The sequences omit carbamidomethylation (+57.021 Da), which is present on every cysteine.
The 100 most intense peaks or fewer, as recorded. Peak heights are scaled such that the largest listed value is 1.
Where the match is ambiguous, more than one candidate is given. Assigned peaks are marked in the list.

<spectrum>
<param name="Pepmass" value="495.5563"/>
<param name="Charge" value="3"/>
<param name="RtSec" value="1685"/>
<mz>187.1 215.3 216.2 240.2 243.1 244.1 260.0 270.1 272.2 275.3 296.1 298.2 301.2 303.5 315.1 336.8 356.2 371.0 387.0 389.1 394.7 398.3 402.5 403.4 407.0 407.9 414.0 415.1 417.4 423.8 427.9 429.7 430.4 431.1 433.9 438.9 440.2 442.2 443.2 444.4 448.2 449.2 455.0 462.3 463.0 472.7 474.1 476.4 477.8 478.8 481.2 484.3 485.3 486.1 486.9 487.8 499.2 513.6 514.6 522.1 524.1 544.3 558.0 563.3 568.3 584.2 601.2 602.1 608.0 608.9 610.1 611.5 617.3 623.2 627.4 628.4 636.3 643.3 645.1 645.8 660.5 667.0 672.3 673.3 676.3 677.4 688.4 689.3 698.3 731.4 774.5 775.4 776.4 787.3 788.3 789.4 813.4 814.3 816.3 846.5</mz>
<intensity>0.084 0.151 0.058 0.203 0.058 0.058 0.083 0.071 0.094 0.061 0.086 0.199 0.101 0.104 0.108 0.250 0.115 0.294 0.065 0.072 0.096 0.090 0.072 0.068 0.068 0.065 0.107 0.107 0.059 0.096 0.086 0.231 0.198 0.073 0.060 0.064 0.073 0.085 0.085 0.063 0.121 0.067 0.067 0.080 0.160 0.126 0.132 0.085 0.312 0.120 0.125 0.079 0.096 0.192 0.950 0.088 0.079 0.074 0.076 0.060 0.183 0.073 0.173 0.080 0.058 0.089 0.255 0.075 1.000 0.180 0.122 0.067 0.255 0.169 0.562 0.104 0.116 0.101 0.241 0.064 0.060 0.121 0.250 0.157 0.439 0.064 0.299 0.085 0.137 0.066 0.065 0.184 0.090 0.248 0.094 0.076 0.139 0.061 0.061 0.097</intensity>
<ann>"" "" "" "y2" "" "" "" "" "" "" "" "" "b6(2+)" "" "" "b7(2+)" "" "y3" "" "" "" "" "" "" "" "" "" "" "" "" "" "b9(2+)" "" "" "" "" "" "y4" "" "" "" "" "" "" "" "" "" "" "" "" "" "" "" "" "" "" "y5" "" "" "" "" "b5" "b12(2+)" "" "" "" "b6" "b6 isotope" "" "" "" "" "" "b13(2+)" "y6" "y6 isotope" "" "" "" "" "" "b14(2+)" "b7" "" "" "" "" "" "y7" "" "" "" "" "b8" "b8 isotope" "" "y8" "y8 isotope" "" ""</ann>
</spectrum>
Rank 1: HSGDFGADAQGAMSK(+6.02)
Assignment confidence: almost certain, 99%
Modified residues: a heavy SILAC label on K15; Elemental formula: C54[13C]6H91N19O23S; Calculated monoisotopic mass: 1483.6457 Da; Precursor mass error: +0.9 ppm; Explained intensity: 26%; Cleavages seen: 10 of 14; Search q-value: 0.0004; Protein's organism: Mus musculus; Stretches of unproven order: H1-F5

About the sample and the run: Species: Mus musculus. Enzymatic digestion was performed using trypsin. Fragmentation was done with CID. Expect fragment mass errors of up to 0.5 m/z.